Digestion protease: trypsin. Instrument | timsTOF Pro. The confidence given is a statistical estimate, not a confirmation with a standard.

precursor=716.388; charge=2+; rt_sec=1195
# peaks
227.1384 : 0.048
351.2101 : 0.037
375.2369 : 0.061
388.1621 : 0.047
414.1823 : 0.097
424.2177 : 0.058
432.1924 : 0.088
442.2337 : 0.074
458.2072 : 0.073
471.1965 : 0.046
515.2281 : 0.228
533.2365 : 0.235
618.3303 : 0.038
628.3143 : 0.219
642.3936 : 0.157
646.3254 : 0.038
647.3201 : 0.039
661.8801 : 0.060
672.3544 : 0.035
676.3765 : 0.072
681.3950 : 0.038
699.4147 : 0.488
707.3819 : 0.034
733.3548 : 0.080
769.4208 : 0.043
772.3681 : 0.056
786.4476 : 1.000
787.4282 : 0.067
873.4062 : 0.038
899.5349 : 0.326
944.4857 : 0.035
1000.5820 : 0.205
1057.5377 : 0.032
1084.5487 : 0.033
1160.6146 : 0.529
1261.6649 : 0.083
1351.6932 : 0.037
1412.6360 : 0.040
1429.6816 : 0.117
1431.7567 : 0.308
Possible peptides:
1) (cam)-LTC(cam)TISGPGITVR (very likely, 85%)
2) other (long shot, 15%)
Modified residues: carbamidomethylation on the N-terminus and carbamidomethylation on C3; Molecular formula: C60H106N18O20S; Theoretical neutral mass: 1430.7551 Da; Explained intensity: 76%; Bonds covered: 8 of 12; Precursor neutral mass: 1430.761 Da
Matched peaks: 375.24 (y3), 414.18 (b3-H2O), 432.19 (b3), 515.23 (b4-H2O), 533.24 (b4), 618.33 (a5), 628.31 (b5-H2O), 642.39 (y6), 646.33 (b5), 699.41 (y7), 707.38 (precursor-H2O++), 733.35 (b6), 769.42 (y8-NH3), 772.37 (b7-H2O), 786.45 (y8), 899.53 (y9), 1000.58 (y10), 1057.54 (b10), 1160.61 (y11), 1261.66 (y12)